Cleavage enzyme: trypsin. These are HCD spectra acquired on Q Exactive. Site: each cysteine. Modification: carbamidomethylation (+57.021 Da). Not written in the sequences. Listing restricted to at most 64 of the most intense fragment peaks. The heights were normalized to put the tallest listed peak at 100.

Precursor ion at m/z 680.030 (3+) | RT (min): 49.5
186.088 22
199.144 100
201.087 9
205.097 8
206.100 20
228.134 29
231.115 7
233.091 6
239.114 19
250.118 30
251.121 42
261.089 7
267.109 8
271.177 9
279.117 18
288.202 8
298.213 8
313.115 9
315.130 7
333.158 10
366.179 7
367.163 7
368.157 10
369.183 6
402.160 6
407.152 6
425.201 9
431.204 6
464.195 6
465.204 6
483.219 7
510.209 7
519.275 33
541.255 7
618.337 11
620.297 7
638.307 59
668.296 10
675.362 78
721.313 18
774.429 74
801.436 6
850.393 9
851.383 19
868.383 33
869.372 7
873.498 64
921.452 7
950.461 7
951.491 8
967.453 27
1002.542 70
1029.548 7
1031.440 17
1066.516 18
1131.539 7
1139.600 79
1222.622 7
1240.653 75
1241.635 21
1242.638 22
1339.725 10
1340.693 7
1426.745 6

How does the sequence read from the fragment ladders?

The neutral mass of the precursor (m/z 680.030, 3+) is 2037.068 Da.

With water plus a proton (19.018) as the starting point, the y ladder from the C-terminus reads:
y2 288.202: +269.184 = a gap that fits L/I + R (order open)
y4 519.275: +231.073 = a gap that fits A + C(+57.02) (order open)
y5 618.337: +99.062 = V
y6 675.362: +57.025 = G
y7 774.429: +99.067 = V
y8 873.498: +99.069 = V
y9 1002.542: +129.044 = E
y10 1139.600: +137.058 = H
y11 1240.653: +101.053 = T
y12 1339.725: +99.072 = V
y13 1426.745: +87.020 = S
Last y ion to whole peptide (MH+): 611.33 = unidentified residues

The b series goes from the N-terminus, and its starting value is a proton (1.007):
b2 199.144: +198.137 = tentatively V + V
b3 298.213: +99.069 = V

The complement of y 1426.745 lies 314.12 from b 298.213: a gap that fits Q + W (order open)

From these steps alone: (198.137 Da)V(314.12 Da)SVTHEVVGV(231.073 Da)(269.184 Da).

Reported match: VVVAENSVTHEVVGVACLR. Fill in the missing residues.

198.137: VV, 198.137 by calculation
314.12: AEN, 314.123 by calculation
231.073: AC[Carbamidomethyl], 231.068 by calculation
269.184: LR, 269.185 by calculation
Calculated mass 2037.068 Da; observed 2037.068 Da.

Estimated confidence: 99%
Ions assigned:
199.144	b2
201.087	int AE
228.134	int GVA
239.114	int TH
267.109	int HE
271.177	y2-NH3
288.202	y2
298.213	b3
315.130	int AEN
366.179	int HEV
368.157	int THE
402.160	int AENS
431.204	y3-NH3
519.275	y4
618.337	y5
675.362	y6
774.429	y7
873.498	y8
1002.542	y9
1139.600	y10
1240.653	y11
1339.725	y12
1426.745	y13